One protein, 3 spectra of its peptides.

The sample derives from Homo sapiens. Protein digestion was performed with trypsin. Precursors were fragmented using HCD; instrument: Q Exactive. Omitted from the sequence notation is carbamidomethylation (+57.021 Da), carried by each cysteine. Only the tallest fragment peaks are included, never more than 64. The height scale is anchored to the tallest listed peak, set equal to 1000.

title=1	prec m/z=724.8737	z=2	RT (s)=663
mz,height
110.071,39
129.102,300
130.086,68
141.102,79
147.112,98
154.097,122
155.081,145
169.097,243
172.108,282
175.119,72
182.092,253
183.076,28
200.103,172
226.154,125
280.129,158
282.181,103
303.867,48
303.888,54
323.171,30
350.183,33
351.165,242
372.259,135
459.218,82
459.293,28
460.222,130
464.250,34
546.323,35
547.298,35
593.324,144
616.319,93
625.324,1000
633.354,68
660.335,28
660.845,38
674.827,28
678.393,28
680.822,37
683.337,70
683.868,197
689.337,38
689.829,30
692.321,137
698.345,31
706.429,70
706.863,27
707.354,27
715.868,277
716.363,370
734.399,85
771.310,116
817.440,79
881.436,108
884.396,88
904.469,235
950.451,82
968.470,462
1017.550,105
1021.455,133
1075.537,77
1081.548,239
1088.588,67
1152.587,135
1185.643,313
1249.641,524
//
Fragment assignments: 625.324 y12++; 1249.641 y12; 968.470 y9; 716.363 precursor-NH3++; 1185.643 y12-CH4SO; 129.102 y1-H2O; 172.108 a2; 715.868 precursor-H2O++; 182.092 b2-H2O; 169.097 internal AP; 351.165 b4-NH3; 1081.548 y10; 904.469 y9-CH4SO; 200.103 b2; 280.129 b3-NH3; 593.324 y12-CH4SO++; 1152.587 y11; 372.259 y3; 226.154 internal PK; 881.436 y8; 1017.550 y10-CH4SO; 282.181 internal PAL; 147.112 y1; 734.399 y7; 950.451 y9-H2O; 817.440 y8-CH4SO; 141.102 internal AP-CO; 130.086 y1-NH3; 633.354 y6; 1088.588 y11-CH4SO; 660.845 y13++; 546.323 y5; 464.250 b5-NH3; 350.183 b4-H2O; 183.076 b2-NH3; 459.293 y4
Putative IDs:
1. QAPALSM[Oxidation]TSSSPKK, 0.99

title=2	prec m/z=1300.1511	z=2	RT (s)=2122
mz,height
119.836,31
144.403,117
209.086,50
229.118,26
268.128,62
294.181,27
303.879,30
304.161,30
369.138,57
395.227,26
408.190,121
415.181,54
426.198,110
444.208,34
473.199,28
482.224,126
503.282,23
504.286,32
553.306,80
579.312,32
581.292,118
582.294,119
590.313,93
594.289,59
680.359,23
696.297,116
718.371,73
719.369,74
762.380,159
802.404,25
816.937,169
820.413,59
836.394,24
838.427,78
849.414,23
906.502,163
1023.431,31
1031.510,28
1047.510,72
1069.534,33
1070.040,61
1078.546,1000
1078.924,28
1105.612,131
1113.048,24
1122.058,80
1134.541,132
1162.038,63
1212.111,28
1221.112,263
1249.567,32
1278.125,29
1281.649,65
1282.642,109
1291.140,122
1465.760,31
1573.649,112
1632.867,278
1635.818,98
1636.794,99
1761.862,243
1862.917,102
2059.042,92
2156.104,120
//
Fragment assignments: 1078.546 y21++; 1221.112 y24++; 1761.862 y17; 762.380 y7; 1134.541 y11; 1291.140 precursor-H2O++; 408.190 y3; 2156.104 y21; 426.198 b5-H2O; 1862.917 y18; 2059.042 y20; 1122.058 y22++; 838.427 b9; 719.369 b8-H2O; 1047.510 y10; 1070.040 y21-NH3++; 820.413 b9-H2O; 594.289 y5; 444.208 b5; 1069.534 y21-H2O++; 579.312 internal PTSPPV; 1249.567 y12; 1465.760 b15; 1212.111 y24-H2O++; 294.181 internal PPV; 395.227 internal PPVT; 1113.048 y22-H2O++; 849.414 y8
Putative IDs:
1. GTPTSPPVTPSSLKDSPTSPASVTCK, 0.99

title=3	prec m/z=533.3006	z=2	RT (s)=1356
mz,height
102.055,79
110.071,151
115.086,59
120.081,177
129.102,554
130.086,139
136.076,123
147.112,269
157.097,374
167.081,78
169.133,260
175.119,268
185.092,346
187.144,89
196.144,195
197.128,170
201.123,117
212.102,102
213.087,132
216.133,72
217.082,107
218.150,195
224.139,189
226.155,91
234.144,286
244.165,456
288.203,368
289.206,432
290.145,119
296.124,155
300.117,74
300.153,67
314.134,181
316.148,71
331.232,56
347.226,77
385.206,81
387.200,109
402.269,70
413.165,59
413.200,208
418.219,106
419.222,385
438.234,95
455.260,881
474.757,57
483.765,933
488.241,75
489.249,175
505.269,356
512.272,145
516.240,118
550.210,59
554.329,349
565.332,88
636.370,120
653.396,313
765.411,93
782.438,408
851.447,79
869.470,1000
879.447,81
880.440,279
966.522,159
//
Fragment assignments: 869.470 y8; 483.765 y9++; 455.260 y4; 129.102 y1-H2O; 244.165 y2; 782.438 y7; 554.329 y5; 653.396 y6; 147.112 y1; 169.133 a2; 413.200 b4; 314.134 internal PSE; 197.128 b2; 966.522 y9; 296.124 internal PSE-H2O; 512.272 b5; 130.086 y1-NH3; 636.370 y6-NH3; 217.082 internal SE; 212.102 internal PN; 438.234 y4-NH3; 765.411 y7-NH3; 226.155 y2-H2O; 385.206 a4; 102.055 imm(E); 316.148 internal SEV; 474.757 y9-H2O++
Putative IDs:
1. VPSEVVPNPK, 0.99
Another precursor seems to contribute: SPDEAYAIAK (2+, m/z 532.77): 185.092 b2; 218.150 y2; 300.117 b3; 331.232 y3; 402.269 y4; 565.332 y5; 880.440 y8

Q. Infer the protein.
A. Nascent polypeptide-associated complex subunit alpha, muscle-specific form (NACA, E9PAV3).